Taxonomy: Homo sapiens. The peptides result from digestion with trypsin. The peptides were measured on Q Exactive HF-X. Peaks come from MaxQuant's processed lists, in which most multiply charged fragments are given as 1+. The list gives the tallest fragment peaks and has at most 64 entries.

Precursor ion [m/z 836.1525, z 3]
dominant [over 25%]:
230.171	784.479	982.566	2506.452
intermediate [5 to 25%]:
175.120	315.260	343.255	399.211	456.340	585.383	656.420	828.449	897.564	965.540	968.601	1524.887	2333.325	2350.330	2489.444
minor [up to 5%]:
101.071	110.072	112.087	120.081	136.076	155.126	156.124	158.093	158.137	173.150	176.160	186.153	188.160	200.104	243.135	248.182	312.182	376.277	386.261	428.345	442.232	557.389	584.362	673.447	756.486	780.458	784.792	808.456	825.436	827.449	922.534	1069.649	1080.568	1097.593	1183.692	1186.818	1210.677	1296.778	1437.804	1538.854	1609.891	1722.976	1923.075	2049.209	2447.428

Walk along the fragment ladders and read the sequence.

The neutral mass of the precursor (m/z 836.1525, 3+) is 2505.436 Da.

y series | from C-terminus | start H2O + H+ (19.018):
y1 175.120: +156.102 = R
y2 312.182: +137.062 = H
y3 399.211: +87.029 = S
y(n) 982.566: +583.355 = a gap, left open
y(n) 1097.593: +115.027 = D
y(n) 1210.677: +113.084 = L/I
y(n) 1437.804: +227.127 = possibly A + R, or L/I + N, or Q + V (order not shown)
y(n) 1538.854: +101.050 = T
y(n) 1609.891: +71.037 = A
y(n) 1722.976: +113.085 = L/I
From the last y ion to the whole peptide (MH+): 783.47 = a gap, left open

b ladder from the N-terminus, baseline proton = 1.007:
b1 343.255: +342.248 = L/I with the terminal +229.16
b2 456.340: +113.085 = L/I
b3 585.383: +129.043 = E
b4 656.420: +71.037 = A
b5 784.479: +128.059 = Q
b6 897.564: +113.085 = L/I
b7 968.601: +71.037 = A
b8 1069.649: +101.048 = T
b(n) 1183.692: +114.043 = tentatively N, or G + G
b(n) 1296.778: +113.086 = L/I
b(n) 1524.887: +228.109 = possibly D + L/I, or E + V, or M + P (order not shown)

So far the sequence reads [+229.1629]-LLEAQLAT{114.043}LLD{583.355}SHR, with masses in place of the unread parts. I and L are not distinguished.

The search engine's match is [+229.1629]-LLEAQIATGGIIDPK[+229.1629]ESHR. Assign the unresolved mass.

GG weighs 114.043, for the gap of 114.043.
PK[+229.1629]E weighs 583.353, for the gap of 583.355.
The whole peptide comes to 2505.432 Da, against 2505.436 measured.

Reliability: 99%
Fragment assignments: 101.071 Q immonium; 110.072 H immonium; 112.087 R-NH3 immonium; 158.093 y1-NH3; 175.120 y1; 200.104 int(AQ); 230.171 cleaved tag; 243.135 int(LE); 312.182 y2; 315.260 a1; 343.255 b1; 399.211 y3; 428.345 a2; 442.232 int(LEAQ); 456.340 b2; 557.389 a3; 584.362 int(PK[+229.1629]E); 585.383 b3; 656.420 b4; 756.486 a5; 784.479 b5; 808.456 int(PK[+229.1629]ESH); 897.564 b6; 965.540 y6-NH3; 968.601 b7; 982.566 y6; 1069.649 b8; 1080.568 y7-NH3; 1097.593 y7; 1183.692 b10; 1210.677 y8; 1296.778 b11; 1437.804 y11; 1524.887 b13; 1538.854 y12; 1609.891 y13; 1722.976 y14; 2506.452 precursor